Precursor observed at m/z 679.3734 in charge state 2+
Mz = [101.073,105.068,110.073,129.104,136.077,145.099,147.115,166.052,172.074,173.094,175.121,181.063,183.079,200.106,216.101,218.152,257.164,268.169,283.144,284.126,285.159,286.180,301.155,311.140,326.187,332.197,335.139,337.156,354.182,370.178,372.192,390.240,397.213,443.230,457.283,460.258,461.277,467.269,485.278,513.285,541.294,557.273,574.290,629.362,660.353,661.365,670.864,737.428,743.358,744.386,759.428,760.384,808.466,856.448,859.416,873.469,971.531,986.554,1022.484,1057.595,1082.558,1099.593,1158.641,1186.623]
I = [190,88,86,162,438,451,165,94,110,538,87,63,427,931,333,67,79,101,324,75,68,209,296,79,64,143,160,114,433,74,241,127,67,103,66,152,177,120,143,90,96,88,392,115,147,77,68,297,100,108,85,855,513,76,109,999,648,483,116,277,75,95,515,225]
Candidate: AQTAILWNQNAK (prob. 99%)
PTMs: none | Elemental formula: C60H96N18O18 | Theoretical neutral mass: 1356.7150 Da | Order not shown by the fragments: A1-Q2, W7-N8
Fragment matches: immonium Q (101.073) | y1-H2O (129.104) | y1 (147.115) | b2-NH3 (183.079) | b2 (200.106) | y2 (218.152) | int. TAI-H2O (268.169) | b3-H2O (283.144) | b3-NH3 (284.126) | int. TAI (286.180) | b3 (301.155) | y3 (332.197) | b4-H2O (354.182) | b4 (372.192) | y4-NH3 (443.230) | a5 (457.283) | y4 (460.258) | b5-H2O (467.269) | b5 (485.278) | y5-NH3 (557.273) | parent-NH3++ (670.864) | y6-NH3 (743.358) | y6 (760.384) | y7-NH3 (856.448) | y7 (873.469) | y8 (986.554) | y9 (1057.595) | y10 (1158.641)
Further peaks fit a co-eluting peptide: TASQYAYLASGVK (2+), giving b2 (173.094) | y4 (390.240) | y5 (461.277) | y7 (737.428) | y8 (808.466) | y9 (971.531) | y10 (1099.593) | y11 (1186.623)

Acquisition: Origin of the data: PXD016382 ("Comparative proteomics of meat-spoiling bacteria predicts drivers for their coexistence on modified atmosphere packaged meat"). Conditions of this sample: material: bacterial cells; medium: meat simulation medium; time: exponential growth phase. Digestion enzyme: trypsin. How were the spectra acquired? On Q Exactive HF-X, using HCD.